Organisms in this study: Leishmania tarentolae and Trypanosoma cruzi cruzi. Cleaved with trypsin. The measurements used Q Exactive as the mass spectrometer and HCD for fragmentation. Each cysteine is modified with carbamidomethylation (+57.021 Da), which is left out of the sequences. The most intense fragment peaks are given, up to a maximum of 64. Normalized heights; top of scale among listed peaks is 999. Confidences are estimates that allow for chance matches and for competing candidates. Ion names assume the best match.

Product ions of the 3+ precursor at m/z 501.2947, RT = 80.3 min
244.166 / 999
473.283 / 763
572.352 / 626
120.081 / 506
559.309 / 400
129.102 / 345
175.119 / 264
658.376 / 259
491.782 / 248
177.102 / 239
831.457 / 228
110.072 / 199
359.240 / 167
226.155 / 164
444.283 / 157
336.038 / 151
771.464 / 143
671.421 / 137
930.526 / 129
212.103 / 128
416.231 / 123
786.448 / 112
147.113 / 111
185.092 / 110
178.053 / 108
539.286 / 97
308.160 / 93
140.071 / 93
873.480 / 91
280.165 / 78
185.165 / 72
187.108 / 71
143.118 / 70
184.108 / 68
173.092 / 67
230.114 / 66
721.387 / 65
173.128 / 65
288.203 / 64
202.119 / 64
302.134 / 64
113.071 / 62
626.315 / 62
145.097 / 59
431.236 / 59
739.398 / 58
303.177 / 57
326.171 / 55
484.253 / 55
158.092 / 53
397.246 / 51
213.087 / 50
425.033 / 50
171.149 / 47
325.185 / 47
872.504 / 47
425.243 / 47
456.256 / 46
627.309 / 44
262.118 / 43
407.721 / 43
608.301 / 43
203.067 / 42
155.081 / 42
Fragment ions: 175.119 y1 +R | 288.203 y2 +L | 359.240 y3 +A | 473.283 y4 +N | 572.352 y5 +V | 671.421 y6 +V | 786.448 y7 +D | 873.480 y8 +S | 129.102 b2^2 +KK | 831.457 b8 | 416.231 b8^2 | 930.526 b9 +V | 158.092 y1-17 | 456.256 y4-17 | 407.721 b8-17^2 | 302.134 internal-SDV
Best hit: KKTVTASDVVNALR
Reliability: 99%
Share of listed intensity explained: 36% | Cleavages seen: 9 of 13 | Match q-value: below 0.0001 | Taxon: Leishmania tarentolae | Observed mass: 1500.862 Da | Stretches of unproven order: T3-A6